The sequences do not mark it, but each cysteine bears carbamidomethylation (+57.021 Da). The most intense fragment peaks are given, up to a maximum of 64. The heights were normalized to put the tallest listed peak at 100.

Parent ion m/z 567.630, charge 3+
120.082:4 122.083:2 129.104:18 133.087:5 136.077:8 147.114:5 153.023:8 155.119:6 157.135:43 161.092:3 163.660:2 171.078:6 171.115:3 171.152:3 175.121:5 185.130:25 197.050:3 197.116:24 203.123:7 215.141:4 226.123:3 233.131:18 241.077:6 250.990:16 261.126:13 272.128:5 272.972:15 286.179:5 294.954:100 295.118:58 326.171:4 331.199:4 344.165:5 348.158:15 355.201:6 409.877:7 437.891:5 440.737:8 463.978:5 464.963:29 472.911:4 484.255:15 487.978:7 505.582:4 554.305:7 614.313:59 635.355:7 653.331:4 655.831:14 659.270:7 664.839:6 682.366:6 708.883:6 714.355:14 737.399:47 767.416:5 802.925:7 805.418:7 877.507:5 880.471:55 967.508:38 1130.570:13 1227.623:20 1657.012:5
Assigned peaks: y(1) +R 175.121 | y(4) +HLE 554.305 | y(5) +Q 682.366 | y(7) +PT 880.471 | y(7)++ 440.737 | y(8) +S 967.508 | y(8)++ 484.255 | y(9) +Y 1130.570 | y(10) +P 1227.623 | y(10)++ 614.313 | y(11)++ +T 664.839 | b(2) +AL 185.130 | b(3) +T 286.179 | y(11)-H2O++ 655.831 | b(4)-H2O 355.201 | a(2) 157.135 | int PYS 348.158 | immonium Y 136.077
Candidates:
- ALTSTPYSPTQHLER - 99%
Modifications: none; Cleavages seen: 10 of 14; Source protein: CYFIP-related Rac1 interactor B (CYRIB, Q9NUQ9); Protein's organism: Homo sapiens; Observed mass: 1699.868 Da

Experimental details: The biological material was derived from Homo sapiens. Fragmented by HCD.